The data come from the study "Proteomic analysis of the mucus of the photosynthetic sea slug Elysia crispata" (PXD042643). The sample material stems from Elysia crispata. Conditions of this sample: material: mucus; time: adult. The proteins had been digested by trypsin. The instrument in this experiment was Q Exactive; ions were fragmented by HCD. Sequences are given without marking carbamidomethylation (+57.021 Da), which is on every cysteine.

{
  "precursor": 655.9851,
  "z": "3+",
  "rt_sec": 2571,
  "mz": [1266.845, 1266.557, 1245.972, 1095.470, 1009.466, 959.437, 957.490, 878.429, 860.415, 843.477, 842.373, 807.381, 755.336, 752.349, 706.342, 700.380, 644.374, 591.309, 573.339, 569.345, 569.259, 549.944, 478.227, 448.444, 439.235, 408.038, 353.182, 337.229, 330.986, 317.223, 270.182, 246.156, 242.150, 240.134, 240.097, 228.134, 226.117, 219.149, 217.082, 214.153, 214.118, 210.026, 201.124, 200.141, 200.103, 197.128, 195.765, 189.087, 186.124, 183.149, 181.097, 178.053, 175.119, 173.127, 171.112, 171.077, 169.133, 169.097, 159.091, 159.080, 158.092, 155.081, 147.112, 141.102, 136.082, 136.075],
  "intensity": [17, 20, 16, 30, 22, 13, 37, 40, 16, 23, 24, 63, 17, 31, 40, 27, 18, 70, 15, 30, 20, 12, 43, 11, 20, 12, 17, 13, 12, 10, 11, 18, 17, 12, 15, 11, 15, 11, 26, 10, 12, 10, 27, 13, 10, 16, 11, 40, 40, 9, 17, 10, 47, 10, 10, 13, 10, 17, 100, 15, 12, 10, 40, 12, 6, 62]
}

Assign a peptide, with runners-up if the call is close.
1. KAQLQMEQMATDLSSER, 99%

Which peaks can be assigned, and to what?
y1-NH3 at 158.092, y1 at 175.119, b2 at 200.141, y4 at 478.227, y10^2 at 569.259, b5 at 569.345, y5 at 591.309, b6 at 700.380, y6 at 706.342, y7 at 807.381, y8-H2O at 860.415, y8 at 878.429, b8 at 957.490, y9 at 1009.466, y11 at 1266.557

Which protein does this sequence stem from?
Myosin heavy chain (RRG08_049307, A0AAE1E8I6), residues 1778 to 1794.